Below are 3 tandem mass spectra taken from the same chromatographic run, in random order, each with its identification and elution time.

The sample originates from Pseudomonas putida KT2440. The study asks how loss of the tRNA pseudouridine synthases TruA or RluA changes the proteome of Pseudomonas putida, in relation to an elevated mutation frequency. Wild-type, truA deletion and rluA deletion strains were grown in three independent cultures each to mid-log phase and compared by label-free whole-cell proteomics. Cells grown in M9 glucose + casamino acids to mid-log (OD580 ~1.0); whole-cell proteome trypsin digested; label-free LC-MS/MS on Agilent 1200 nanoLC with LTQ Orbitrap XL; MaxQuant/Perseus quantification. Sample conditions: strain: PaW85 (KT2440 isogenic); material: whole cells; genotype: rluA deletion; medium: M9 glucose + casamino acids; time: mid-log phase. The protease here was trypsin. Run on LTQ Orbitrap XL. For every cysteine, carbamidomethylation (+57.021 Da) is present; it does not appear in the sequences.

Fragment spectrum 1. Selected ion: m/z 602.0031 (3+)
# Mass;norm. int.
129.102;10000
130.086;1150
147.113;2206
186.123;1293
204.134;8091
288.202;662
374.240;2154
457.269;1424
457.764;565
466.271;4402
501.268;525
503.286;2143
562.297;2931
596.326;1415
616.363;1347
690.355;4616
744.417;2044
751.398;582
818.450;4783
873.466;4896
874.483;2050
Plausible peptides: {"YRIEQKIEQLEAVGK": "99%"}
Assignments: y1 = 147.113; y2 = 204.134; y4 = 374.240; y5 = 503.286; y6 = 616.363; y7 = 744.417; y8 = 873.466; b4 = 562.297; b5 = 690.355; b6 = 818.450; b7 2+ = 466.271; b12 2+ = 751.398; y1-H2O = 129.102; y1-NH3 = 130.086; y2-H2O = 186.123; b7-H2O 2+ = 457.269; precursor-NH3 3+ = 596.326
Recorded at 131.8 min

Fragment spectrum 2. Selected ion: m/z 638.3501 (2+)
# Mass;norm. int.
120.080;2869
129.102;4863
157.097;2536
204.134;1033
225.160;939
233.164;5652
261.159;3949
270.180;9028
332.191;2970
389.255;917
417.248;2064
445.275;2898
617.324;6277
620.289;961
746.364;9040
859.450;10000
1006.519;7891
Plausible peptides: {"GVIFLEGDLGAGK": "99%"}
Assignments: y2 = 204.134; y4 = 332.191; y5 = 445.275; y7 = 617.324; y8 = 746.364; y9 = 859.450; y10 = 1006.519; b2 = 157.097; b3 = 270.180; b4 = 417.248; a2 = 129.102; a4 = 389.255; int. IF-CO = 233.164; int. IF = 261.159; immonium F = 120.080
Recorded at 168.9 min

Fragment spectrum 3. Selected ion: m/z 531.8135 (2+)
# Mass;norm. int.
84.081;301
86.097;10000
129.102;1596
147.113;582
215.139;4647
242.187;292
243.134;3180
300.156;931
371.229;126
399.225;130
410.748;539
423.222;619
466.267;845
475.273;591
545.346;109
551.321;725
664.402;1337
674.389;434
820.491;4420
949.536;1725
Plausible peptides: {"IEGVIKFEK": "99%"}
Assignments: y1 = 147.113; y3 = 423.222; y4 = 551.321; y5 = 664.402; y7 = 820.491; y7 2+ = 410.748; y8 = 949.536; y8 2+ = 475.273; b2 = 243.134; b3 = 300.156; b4 = 399.225; y1-H2O = 129.102; y8-H2O 2+ = 466.267; a2 = 215.139; a4 = 371.229; int. IK = 242.187; immonium K-NH3 = 84.081; immonium L/I = 86.097
Recorded at 93.4 min